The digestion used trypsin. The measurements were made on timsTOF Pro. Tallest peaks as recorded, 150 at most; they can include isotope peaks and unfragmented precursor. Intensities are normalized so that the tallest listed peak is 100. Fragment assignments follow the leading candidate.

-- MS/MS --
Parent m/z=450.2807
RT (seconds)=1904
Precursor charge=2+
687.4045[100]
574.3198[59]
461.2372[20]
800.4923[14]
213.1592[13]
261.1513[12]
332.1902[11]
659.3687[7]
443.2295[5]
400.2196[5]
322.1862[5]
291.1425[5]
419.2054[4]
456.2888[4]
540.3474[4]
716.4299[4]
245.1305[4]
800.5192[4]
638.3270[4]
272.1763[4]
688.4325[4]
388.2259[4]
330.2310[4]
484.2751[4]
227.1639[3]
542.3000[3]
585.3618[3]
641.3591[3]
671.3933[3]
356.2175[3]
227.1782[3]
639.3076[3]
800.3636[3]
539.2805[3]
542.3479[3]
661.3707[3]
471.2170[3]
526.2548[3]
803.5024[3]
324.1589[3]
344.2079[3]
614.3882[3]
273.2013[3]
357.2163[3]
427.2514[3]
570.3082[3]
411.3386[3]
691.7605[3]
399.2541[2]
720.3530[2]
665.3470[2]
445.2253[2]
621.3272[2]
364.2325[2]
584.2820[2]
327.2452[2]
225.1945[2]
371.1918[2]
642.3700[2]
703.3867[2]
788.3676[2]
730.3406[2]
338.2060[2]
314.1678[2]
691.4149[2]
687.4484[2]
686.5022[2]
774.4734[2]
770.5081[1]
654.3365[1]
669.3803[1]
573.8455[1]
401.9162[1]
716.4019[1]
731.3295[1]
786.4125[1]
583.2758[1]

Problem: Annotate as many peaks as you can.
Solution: 261.1513 y3 +GGK, 332.1902 y4 +A, 461.2372 y5 +E, 574.3198 y6 +L, 687.4045 y7 +L, 344.2079 y7^2+, 800.4923 y8 +L, 213.1592 b2 +VL, 443.2295 y5-H2O, 669.3803 y7-H2O, 338.2060 internal LLE-H2O, 356.2175 internal LLE, 371.1918 internal LEAG

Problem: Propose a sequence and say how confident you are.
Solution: VLLLEAGGK 0.99

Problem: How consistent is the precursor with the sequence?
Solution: Calculation gives m/z 450.2817, hence an error of -2.1 ppm.

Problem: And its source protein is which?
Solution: Choline dehydrogenase (CCNA_02725, A0A0H3CBD0), residues 32 to 40.